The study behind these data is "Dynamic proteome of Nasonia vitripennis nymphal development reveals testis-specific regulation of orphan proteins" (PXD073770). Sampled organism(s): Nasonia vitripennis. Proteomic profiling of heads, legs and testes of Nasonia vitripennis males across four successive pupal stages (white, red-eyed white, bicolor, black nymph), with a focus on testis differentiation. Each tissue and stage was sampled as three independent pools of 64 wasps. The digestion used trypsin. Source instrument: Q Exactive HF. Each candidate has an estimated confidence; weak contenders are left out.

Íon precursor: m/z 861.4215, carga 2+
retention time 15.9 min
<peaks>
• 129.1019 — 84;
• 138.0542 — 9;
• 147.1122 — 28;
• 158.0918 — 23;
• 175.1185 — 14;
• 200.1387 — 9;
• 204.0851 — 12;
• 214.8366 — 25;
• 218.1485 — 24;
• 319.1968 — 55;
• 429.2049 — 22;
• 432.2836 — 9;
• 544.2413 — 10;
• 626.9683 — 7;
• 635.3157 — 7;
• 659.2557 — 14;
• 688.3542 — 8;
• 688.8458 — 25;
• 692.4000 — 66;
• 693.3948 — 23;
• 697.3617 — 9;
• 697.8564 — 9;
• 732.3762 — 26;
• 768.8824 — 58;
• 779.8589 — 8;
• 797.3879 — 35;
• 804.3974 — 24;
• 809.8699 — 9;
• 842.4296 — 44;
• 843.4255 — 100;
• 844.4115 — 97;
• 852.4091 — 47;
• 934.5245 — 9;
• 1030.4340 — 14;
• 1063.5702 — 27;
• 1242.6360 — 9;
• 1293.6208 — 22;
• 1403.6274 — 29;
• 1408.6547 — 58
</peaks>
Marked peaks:
mz,ion
129.1019,y1-18
692.4000,y6
768.8824,y13(2+)
1408.6547,y12
319.1968,y3
852.4091,precursor-18(2+)
1403.6274,b12
147.1122,y1
1063.5702,y9
804.3974,y14(2+)
218.1485,y2
158.0918,a2
429.2049,b4
1293.6208,y11
1030.4340,b9
659.2557,b6
544.2413,b5
432.2836,y4
934.5245,y8
200.1387,y2-18
779.8589,b14-17(2+)
Assignment: NAKDDDENKPYITAK (very high)
Modifications: none
Elemental formula: C73H116N20O28
Monoisotopic mass: 1720.8268 Da
Precursor error: +1.0 ppm
Intensity explained: 58%
Bond coverage: 12 of 14
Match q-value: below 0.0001
Measured neutral mass: 1720.828 Da